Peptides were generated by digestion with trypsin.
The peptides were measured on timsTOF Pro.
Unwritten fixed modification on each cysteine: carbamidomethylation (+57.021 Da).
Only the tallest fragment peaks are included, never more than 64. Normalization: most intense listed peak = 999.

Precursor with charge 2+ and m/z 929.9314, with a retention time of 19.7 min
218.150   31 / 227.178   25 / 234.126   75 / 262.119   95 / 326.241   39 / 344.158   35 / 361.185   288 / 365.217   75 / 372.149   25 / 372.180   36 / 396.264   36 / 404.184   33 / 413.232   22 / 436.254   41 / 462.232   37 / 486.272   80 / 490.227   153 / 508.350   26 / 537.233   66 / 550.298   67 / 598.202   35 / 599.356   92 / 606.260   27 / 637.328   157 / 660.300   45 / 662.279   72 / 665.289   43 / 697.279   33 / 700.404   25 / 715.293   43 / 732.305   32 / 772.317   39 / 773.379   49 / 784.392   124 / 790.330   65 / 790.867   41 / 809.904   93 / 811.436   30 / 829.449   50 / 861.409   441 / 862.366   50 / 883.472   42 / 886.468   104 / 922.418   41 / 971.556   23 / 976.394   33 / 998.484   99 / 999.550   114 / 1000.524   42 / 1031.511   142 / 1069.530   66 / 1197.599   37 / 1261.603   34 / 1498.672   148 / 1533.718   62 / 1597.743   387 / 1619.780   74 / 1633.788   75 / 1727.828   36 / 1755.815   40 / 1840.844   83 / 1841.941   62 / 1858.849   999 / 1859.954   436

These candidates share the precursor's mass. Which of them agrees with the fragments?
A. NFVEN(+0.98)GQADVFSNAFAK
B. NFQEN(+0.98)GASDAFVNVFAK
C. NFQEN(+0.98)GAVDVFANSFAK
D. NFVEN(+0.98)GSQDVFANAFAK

NFVEN(+0.98)GQADVFSNAFAK, option A.

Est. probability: 0.95
Peak labels: y(2) 218.150, a(2) 234.126, b(2) 262.119, b(3)-NH3 344.158, b(3) 361.185, y(3) 365.217, int(N(+0.98)GQA) 372.149, y(4) 436.254, a(4) 462.232, b(4) 490.227, y(5) 550.298, y(6) 637.328, b(6) 662.279, b(7)-H2O 772.317, y(7) 784.392, b(7) 790.330, y(15)-NH3++ 790.867, y(8) 883.472, b(9) 976.394, y(9) 998.484, y(10) 1069.530, y(11) 1197.599, y(14) 1498.672, y(15) 1597.743, precursor 1858.849